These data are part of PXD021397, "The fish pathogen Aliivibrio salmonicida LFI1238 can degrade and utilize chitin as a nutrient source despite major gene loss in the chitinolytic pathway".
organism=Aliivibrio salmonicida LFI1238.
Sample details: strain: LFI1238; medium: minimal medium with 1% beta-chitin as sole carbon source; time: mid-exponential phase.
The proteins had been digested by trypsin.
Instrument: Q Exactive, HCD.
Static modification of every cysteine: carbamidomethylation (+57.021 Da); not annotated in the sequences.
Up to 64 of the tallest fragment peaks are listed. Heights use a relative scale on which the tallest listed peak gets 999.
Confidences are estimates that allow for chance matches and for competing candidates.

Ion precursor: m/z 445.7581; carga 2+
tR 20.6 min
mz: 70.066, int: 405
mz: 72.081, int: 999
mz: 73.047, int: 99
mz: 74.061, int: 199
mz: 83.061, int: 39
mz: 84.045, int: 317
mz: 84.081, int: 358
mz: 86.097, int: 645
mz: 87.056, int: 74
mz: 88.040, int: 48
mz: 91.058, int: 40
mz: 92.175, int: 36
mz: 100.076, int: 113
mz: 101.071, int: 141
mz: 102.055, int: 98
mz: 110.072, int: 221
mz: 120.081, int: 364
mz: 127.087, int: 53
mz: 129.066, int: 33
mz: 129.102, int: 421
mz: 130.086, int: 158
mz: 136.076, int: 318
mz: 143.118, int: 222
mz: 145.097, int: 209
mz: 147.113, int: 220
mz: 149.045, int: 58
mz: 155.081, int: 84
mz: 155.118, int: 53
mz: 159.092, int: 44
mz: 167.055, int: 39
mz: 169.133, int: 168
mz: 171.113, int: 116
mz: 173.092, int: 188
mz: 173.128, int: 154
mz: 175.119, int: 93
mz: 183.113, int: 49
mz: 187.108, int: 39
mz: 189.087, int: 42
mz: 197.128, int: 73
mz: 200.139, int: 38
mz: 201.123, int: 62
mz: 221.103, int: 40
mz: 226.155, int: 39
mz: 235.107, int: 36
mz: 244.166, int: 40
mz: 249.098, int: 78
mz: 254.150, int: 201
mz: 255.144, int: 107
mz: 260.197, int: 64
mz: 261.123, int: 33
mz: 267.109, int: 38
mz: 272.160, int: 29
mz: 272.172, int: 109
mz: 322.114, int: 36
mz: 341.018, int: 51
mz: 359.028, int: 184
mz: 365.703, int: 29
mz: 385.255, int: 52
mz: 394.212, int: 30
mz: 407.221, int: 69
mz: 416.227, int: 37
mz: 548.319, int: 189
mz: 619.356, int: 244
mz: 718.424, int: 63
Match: ATVAYIPR, 0.99
Molecular formula: C41H67N11O11; Calculated mass: 889.5022 Da; Error: -0.6 ppm; Explained intensity: 51%; Cleavages seen: 6 of 7; Source protein: GTP cyclohydrolase 1 (folE, B6EGN8); Location: 120-127; Taxon: Aliivibrio salmonicida; Residues whose order the peaks leave open: A1-T2
What each peak is:
  70.066 P immonium
  72.081 V immonium
  74.061 T immonium
  86.097 L/I immonium
  136.076 Y immonium
  143.118 VA-CO internal
  145.097 a2+
  155.081 b2-H2O+
  171.113 VA internal
  173.092 b2+
  173.128 TV-CO internal
  175.119 y1+
  183.113 TV-H2O internal
  201.123 TV internal
  235.107 AY internal
  244.166 a3+
  254.150 b3-H2O+
  255.144 y2-NH3+
  272.160 b3+
  272.172 y2+
  385.255 y3+
  548.319 y4+
  718.424 y6+